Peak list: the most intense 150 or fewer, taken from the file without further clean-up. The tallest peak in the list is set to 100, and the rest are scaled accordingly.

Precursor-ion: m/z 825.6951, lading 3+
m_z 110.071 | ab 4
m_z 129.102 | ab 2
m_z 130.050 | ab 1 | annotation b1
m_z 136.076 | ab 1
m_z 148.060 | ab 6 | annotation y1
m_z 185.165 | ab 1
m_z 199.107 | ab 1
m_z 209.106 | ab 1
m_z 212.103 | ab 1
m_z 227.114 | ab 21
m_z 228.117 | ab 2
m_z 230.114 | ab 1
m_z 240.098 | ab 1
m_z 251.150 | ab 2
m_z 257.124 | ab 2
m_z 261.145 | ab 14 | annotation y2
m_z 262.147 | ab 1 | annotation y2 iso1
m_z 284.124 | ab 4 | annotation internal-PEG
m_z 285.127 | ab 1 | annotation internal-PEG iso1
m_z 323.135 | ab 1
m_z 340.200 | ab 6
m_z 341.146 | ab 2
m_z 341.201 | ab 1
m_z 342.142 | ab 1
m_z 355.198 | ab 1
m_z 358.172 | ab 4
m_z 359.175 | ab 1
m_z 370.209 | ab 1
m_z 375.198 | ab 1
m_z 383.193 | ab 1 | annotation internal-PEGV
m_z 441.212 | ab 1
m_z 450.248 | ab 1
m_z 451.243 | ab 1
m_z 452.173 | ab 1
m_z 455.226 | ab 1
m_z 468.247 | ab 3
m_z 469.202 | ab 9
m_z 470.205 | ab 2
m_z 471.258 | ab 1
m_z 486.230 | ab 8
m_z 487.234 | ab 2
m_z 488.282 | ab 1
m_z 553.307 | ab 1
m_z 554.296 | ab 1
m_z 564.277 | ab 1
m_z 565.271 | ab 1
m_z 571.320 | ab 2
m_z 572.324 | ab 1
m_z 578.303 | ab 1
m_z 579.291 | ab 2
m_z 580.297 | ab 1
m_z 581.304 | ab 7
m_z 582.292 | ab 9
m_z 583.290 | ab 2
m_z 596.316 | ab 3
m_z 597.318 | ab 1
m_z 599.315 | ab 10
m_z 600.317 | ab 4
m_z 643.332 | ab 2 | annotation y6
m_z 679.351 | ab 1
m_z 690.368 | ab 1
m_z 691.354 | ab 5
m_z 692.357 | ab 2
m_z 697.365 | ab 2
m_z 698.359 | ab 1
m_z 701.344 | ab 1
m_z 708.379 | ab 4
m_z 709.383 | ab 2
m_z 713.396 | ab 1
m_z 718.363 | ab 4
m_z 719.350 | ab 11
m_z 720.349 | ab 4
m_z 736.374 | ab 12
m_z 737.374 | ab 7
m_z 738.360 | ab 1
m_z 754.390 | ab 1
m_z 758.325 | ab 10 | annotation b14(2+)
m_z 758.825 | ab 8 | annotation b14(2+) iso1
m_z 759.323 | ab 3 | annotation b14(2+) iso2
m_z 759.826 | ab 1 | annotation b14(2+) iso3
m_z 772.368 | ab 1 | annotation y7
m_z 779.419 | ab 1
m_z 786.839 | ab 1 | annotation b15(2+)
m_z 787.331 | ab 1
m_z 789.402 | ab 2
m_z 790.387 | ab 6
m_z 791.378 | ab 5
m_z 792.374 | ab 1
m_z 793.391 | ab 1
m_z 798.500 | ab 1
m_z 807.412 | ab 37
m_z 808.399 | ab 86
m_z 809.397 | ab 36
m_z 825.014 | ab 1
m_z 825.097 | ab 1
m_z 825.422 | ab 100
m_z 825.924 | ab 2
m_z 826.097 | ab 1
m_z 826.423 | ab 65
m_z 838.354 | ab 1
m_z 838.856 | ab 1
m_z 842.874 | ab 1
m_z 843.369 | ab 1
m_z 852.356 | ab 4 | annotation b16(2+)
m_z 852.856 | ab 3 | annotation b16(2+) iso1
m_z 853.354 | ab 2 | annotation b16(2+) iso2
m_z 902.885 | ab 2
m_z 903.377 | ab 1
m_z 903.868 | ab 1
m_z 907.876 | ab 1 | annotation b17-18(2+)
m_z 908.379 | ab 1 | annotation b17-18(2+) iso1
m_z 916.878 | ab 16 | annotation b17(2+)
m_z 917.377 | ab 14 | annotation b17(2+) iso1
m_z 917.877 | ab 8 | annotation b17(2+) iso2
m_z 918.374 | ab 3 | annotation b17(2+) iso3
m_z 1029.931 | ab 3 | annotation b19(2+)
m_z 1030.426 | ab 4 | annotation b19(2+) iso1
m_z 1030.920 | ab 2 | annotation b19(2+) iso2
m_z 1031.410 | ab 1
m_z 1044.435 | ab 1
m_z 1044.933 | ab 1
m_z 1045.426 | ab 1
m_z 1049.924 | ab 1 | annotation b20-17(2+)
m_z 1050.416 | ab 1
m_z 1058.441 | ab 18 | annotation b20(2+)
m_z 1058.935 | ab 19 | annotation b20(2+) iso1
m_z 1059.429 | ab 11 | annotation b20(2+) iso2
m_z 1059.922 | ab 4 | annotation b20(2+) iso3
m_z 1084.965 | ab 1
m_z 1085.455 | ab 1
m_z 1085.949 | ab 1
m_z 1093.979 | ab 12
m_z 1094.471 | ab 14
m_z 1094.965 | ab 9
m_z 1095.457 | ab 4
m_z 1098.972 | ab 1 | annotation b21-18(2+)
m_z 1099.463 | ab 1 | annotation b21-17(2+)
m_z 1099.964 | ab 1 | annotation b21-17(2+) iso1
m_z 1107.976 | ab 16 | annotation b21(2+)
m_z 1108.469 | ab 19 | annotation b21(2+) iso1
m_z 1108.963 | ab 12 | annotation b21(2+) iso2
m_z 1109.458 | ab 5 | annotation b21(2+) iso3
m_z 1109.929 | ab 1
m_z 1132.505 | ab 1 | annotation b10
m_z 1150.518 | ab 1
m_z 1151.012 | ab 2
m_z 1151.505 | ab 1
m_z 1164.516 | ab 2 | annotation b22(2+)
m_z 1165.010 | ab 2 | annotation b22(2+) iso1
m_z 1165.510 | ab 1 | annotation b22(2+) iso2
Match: [+42.0106]-SASQDSRSRDNGPDGMEPEGVIE
Certainty: 0.90
PTMs: acetylation on the N-terminus
Formula: C97H155N31O43S
Calculated mass: 2474.0616 Da
Error: +0.8 ppm
Intensity explained: 27%
Bonds covered: 10 of 22
Measured neutral mass: 2474.063 Da

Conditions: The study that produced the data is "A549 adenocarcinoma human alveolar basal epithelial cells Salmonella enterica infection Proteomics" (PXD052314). The study covers Escherichia coli and Homo sapiens. Sample details: strain: A549; material: cells. Protease digestion: not performed. Instrument and fragmentation method: Orbitrap Exploris 480, HCD.